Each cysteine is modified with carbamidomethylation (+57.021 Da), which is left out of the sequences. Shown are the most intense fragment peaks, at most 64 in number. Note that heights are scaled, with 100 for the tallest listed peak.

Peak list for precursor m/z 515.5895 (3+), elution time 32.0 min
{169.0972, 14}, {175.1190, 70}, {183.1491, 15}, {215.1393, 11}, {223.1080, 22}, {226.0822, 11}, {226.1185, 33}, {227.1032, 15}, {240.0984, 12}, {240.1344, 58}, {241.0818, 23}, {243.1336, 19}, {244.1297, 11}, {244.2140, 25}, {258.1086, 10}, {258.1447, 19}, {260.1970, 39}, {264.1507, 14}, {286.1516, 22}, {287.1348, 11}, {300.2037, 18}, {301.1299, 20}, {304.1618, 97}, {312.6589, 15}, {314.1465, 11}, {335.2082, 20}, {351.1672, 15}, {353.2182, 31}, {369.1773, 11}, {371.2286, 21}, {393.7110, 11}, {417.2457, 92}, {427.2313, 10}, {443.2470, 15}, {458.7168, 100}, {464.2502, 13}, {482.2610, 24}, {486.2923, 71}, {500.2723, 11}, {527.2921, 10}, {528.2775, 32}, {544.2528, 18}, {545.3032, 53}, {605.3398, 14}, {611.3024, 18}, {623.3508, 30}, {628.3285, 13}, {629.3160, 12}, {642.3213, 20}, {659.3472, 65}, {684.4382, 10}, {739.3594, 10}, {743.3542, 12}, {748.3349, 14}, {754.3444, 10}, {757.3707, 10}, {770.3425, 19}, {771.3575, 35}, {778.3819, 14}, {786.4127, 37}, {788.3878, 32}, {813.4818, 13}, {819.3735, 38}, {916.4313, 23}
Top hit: EKLEEQENQIER
Confidence: near certain
Mods: none | Precursor mass error: -0.7 ppm | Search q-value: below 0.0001 | Source protein: Cortexillin, putative (EHI_191900, C4M741) | Residues: 422-433 | Residues whose order the peaks leave open: E1-K2
Fragment matches: y1 175.1190 | internal LE-CO 215.1393 | internal EQ-H2O 240.0984 | b2-H2O 240.1344 | internal LE 243.1336 | internal EQ 258.1086 | b2 258.1447 | y4-H2O^2 264.1507 | y2-H2O 286.1516 | y2-NH3 287.1348 | y2 304.1618 | b3-H2O 353.2182 | b3 371.2286 | y3 417.2457 | b4-H2O 482.2610 | b4 500.2723 | y4-H2O 527.2921 | y4-NH3 528.2775 | y4 545.3032 | b5-H2O 611.3024 | b5 629.3160 | y5-NH3 642.3213 | y5 659.3472 | b6-H2O 739.3594 | b6 757.3707 | y6-NH3 771.3575 | y6 788.3878
Likely co-fragmented peptide: GSVYHPEIK/2 at m/z 515.27, with b3 244.1297 | y2 260.1970 | y4 486.2923 | b5 544.2528 | y5 623.3508 | b7 770.3425 | y6 786.4127

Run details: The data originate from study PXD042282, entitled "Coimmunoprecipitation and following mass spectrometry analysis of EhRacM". Sample organism: Entamoeba histolytica HM-1:IMSS. Enzymatic digestion was performed using trypsin. Measured on Orbitrap Fusion Lumos.